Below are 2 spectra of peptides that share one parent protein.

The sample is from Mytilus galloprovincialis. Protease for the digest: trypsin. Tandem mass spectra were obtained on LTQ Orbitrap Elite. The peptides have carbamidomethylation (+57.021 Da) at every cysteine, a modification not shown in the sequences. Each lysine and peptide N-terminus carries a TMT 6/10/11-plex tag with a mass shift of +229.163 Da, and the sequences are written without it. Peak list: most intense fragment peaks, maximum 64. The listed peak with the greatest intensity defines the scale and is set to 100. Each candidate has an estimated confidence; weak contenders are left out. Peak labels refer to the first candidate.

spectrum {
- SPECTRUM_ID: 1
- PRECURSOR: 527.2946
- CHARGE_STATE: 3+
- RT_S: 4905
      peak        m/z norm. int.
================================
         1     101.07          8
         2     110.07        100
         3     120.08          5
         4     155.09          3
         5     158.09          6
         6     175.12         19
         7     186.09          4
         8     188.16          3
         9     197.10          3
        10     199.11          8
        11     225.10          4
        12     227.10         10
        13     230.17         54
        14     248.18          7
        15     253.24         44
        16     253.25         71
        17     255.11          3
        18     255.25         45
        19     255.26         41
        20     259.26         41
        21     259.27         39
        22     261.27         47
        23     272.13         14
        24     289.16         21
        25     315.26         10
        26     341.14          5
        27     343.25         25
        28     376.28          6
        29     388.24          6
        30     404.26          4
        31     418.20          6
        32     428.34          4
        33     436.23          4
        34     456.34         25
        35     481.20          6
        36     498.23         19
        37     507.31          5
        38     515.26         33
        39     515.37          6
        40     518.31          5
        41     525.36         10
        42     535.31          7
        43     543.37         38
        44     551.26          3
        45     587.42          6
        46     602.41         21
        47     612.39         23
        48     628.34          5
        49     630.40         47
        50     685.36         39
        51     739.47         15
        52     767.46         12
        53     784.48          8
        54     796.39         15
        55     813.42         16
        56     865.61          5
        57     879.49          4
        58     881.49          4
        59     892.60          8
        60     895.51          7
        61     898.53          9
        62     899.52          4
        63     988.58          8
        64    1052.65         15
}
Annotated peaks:
101.07  Q immonium
110.07  H immonium
158.09  y1-NH3
175.12  y1
186.09  int(QG)
197.10  int(SH-CO)
199.11  int(PE-CO)
225.10  int(SH)
227.10  int(PE)
230.17  intact tag
272.13  y2-NH3
289.16  y2
315.26  a1
341.14  int(PEN)
343.25  b1
418.20  y3
428.34  a2
436.23  int(HQGL)
456.34  b2
498.23  y4-NH3
515.26  y4
515.37  a3
525.36  b3-H2O
543.37  b3
602.41  a4
612.39  b4-H2O
628.34  y5
630.40  b4
685.36  y6
739.47  a5
767.46  b5
796.39  y7-NH3
813.42  y7
Potential peptides:
1) LLSSHQGLPENR (confidence 99%)

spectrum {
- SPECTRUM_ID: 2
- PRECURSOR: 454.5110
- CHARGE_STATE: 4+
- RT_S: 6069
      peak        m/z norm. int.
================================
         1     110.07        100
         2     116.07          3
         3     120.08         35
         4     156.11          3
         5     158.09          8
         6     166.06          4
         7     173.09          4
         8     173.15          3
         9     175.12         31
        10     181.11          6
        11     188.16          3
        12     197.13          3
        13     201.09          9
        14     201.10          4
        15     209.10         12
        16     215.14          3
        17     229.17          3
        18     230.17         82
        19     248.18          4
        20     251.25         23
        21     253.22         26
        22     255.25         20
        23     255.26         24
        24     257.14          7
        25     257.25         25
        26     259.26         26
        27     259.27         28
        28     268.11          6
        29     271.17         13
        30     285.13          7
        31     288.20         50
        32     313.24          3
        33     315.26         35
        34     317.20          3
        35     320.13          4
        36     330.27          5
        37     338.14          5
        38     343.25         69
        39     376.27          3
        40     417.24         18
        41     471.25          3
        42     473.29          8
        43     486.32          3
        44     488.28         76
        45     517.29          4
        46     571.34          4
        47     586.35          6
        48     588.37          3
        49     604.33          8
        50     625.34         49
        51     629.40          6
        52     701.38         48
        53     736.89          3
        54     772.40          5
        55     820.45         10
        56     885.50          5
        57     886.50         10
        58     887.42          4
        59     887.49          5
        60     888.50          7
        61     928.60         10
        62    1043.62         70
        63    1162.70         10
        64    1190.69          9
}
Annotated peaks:
110.07  H immonium
120.08  F immonium
158.09  y1-NH3
173.09  int(AE-CO)
175.12  y1
181.11  int(HA-CO)
201.09  int(AE)
209.10  int(HA)
230.17  intact tag
257.14  int(FH-CO)
271.17  y2-NH3
285.13  int(FH)
288.20  y2
315.26  a1
320.13  int(HAE-H2O)
338.14  int(HAE)
343.25  b1
417.24  y3
471.25  y4-NH3
473.29  int(KD)
488.28  y4
571.34  b3
586.35  int(PMK)
604.33  int(MKD)
625.34  y5
701.38  int(PMKD)
736.89  y10 2+
772.40  y6
887.42  y7
928.60  b4
1043.62  b5
1162.70  a6
1190.69  b6
Potential peptides:
1) IPMKDFHAEIR (confidence 99%)

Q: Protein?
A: Solute carrier family 4 (Sodium borate transporter), member 11 (MGAL_10B081060, A0A8B6GNB0).

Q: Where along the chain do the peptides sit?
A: IPMKDFHAEIR (89-99), LLSSHQGLPENR (272-283).

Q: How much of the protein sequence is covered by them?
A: 23 of 564 amino acid residues (4%).